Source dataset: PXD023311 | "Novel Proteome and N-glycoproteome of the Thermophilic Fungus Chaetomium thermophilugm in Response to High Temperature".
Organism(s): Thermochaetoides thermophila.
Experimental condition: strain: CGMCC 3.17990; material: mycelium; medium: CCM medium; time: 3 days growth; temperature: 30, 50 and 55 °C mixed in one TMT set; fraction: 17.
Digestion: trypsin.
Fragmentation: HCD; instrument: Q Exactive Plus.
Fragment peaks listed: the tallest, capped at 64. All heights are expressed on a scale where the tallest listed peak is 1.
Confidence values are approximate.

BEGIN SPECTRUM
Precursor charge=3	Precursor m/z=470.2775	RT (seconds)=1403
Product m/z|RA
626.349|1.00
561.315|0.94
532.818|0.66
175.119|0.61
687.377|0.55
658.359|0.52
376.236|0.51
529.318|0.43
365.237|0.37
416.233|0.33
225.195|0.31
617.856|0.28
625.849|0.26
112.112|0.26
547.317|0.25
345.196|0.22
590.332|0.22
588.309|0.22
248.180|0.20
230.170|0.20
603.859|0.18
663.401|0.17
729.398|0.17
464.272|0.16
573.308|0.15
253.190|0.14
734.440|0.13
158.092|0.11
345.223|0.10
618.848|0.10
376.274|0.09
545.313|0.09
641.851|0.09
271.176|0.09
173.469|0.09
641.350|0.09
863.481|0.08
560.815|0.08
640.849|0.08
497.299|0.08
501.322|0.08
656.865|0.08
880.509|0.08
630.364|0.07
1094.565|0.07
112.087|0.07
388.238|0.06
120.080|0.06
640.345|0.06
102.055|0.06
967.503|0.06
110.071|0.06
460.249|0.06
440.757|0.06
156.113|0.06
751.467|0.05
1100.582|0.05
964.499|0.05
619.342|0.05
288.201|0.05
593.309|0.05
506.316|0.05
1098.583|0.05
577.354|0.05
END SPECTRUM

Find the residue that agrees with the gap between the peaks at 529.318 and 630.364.
With a residue mass of 101.048, threonine (T) matches the gap of 101.046.

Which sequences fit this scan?
[TMT6plex]-DAITQFQK[TMT6plex]
Confidence: 90%

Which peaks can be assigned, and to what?
y1	376.274
y5	880.509
y5²⁺	440.757
y6²⁺	497.299
y7²⁺	532.818
b1	345.196
b2	416.233
b3	529.318
b4	630.364
y5-NH3	863.481
a2	388.238
a3	501.322
precursor-H2O³⁺	464.272
immonium F	120.080
tag ion	230.170

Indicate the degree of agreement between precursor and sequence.
Calculated m/z: 470.2782; error: -1.5 ppm.

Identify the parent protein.
Helicase-like protein (CTHT_0024000, G0S541, Chaetomium thermophilum), residues 85 to 92.

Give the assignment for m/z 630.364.
The annotation at m/z 630.364 is b4, which stands for the first 4 residues (DAIT), charge 1+.

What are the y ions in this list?
y1, y5, y6 and y7.